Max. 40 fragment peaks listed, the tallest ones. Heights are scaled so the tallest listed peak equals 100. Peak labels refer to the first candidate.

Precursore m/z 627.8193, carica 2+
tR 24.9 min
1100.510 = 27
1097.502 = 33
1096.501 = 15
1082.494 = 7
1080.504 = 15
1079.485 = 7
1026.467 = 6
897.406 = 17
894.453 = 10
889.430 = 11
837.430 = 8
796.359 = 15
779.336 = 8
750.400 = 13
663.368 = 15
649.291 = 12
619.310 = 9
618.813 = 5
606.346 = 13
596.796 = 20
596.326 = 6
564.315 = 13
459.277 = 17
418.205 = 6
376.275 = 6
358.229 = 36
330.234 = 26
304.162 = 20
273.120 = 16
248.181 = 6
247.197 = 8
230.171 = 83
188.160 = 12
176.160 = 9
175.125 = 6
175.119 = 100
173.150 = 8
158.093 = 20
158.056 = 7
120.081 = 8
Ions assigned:
- y1, 175.12
- y4, 418.21
- y7, 649.29
- y8, 796.36
- y9, 897.41
- b1, 358.23
- b2, 459.28
- b3, 606.35
- b4, 663.37
- b5, 750.40
- b6, 837.43
- b7, 894.45
- y1-NH3, 158.09
- y2-NH3, 273.12
- y8-NH3, 779.34
- a1, 330.23
- p-H2O++, 618.81
- p-NH3++, 619.31
- immonium F, 120.08
- cleaved tag, 230.17
Best match: (tmt)-QTFGSSGADR, 99%
Modified residues: a TMT 6/10/11-plex tag on the N-terminus
Intensity explained: 64%
Cleavages seen: 8 of 9
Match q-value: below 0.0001
Source protein: Fasciculation and elongation protein zeta-1 (Fez1, Q8K0X8)
Species: Mus musculus

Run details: The specimen is from Mus musculus. Sample details: material: spinal cord, Triton X-100 insoluble fraction; extract: 0.5% Triton X-100 insoluble fraction. Digestion: trypsin. Note that the instrument was Orbitrap Fusion Lumos.